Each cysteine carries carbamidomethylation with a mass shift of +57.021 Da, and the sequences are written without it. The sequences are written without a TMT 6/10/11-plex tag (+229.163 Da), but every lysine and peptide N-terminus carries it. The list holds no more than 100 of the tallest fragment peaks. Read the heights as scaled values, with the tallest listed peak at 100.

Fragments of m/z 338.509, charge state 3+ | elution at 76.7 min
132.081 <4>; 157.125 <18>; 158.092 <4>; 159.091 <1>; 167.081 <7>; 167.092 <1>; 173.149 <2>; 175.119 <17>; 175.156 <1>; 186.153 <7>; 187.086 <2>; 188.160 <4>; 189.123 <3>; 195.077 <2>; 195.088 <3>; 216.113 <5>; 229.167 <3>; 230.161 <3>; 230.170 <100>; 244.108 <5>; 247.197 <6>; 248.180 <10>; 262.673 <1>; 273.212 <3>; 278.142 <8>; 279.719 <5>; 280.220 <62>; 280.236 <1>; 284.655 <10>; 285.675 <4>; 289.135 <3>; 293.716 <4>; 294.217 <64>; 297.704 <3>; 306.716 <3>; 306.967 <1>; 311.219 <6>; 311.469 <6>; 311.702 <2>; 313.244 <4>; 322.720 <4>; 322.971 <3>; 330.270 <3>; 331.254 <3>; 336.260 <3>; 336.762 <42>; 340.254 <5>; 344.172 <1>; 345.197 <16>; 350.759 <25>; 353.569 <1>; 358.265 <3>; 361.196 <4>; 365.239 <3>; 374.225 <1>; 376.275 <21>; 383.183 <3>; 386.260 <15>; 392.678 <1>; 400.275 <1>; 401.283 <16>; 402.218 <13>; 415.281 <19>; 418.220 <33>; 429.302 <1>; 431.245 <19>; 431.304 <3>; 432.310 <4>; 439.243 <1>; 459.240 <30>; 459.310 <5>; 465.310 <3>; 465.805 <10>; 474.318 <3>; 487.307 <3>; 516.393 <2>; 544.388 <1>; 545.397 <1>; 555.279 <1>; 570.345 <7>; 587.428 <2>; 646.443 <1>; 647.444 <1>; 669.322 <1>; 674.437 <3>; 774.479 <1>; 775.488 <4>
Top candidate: N(+0.98)GGHGWR
Est. probability: 99%
Calculated monoisotopic mass: 1012.5042 Da | Intensity explained: 34% | Cleavages seen: 6 of 6 | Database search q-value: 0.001 | Organism: Homo sapiens | Observed mass: 1012.505 Da
Peak assignments: 230.170 -> tag ion, 418.220 -> y3, 459.240 -> b3, 431.245 -> a3, 175.119 -> y1, 345.197 -> b1, 402.218 -> b2, 278.142 -> y4++, 361.196 -> y2, 158.092 -> y1-NH3, 159.091 -> W immonium, 669.322 -> y6, 555.279 -> y4, 374.225 -> a2, 344.172 -> y2-NH3

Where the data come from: Sampled organism(s): Homo sapiens. Experimental condition: material: lung tissue; clinical group: never-smoker lung adenocarcinoma without EGFR or ALK alteration; extract: tryptic peptides, high-pH reversed-phase fraction, global proteome; fraction: 22. Protease: trypsin. Acquisition details: instrument Q Exactive, fragmentation HCD.